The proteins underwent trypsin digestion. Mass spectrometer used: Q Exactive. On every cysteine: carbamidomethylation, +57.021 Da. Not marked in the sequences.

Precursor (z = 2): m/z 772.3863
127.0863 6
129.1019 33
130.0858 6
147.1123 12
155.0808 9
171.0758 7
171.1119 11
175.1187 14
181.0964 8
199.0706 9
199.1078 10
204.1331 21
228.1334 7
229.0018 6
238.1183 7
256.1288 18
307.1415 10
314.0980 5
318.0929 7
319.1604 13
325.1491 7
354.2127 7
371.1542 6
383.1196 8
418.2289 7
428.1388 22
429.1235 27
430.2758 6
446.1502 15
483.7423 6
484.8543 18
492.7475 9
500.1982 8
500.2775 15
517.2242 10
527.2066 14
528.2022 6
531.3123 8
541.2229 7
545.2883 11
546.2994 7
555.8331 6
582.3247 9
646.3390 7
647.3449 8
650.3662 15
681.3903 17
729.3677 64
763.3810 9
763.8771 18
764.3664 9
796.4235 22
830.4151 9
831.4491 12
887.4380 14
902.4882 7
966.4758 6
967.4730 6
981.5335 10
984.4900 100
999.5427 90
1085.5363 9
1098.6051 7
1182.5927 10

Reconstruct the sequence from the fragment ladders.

The precursor at m/z 772.3863, charge 2+, has a neutral mass of 1542.758 Da.

y ions: C-terminus first, starting mass water plus a proton (19.018):
y1 147.1123: +128.0945 = K
y2 204.1331: +57.0208 = G
y3 319.1604: +115.0273 = D
y4 418.2289: +99.0685 = V
y5 531.3123: +113.0834 = L/I
y6 646.3390: +115.0267 = D
y8 831.4491: +185.1101 = a gap consistent with G + K
y9 902.4882: +71.0391 = A
y10 999.5427: +97.0545 = P
y11 1098.6051: +99.0624 = V
Gap from the last y ion to MH+: 445.16 = an open gap

Combined: [445.16]VPA[185.1101]DLVDGK. These steps give only the mass of each gap. I and L are not distinguished.

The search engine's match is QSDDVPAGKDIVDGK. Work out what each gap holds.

- QSDD: calculated 445.144, observed 445.16
- GK: calculated 185.116, observed 185.1101
Whole peptide: calculated 1542.753 Da, measured 1542.758.

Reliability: 99%
Interpreted peaks: y10 at 999.5427; y1-H2O at 129.1019; b4-NH3 at 429.1235; b4-H2O at 428.1388; y2 at 204.1331; y10²⁺ at 500.2775; b4 at 446.1502; b5-H2O at 527.2066; y3 at 319.1604; y8 at 831.4491; y1 at 147.1123; y10-H2O at 981.5335; b2-NH3 at 199.0706; precursor-H2O²⁺ at 763.3810; int. PAGKDI at 582.3247; y5 at 531.3123; y6 at 646.3390; int. PAGK at 354.2127; y9 at 902.4882; int. SDD at 318.0929; y4 at 418.2289; y11 at 1098.6051; y1-NH3 at 130.0858; b3-NH3 at 314.0980
Likely also present: DTSGPTPGTPSPAMAR, 2+, precursor 771.86. Ions: y1 at 175.1187; y5 at 545.2883; y7 at 729.3677; y8 at 830.4151; y9 at 887.4380; y10 at 984.4900; y11 at 1085.5363; y12 at 1182.5927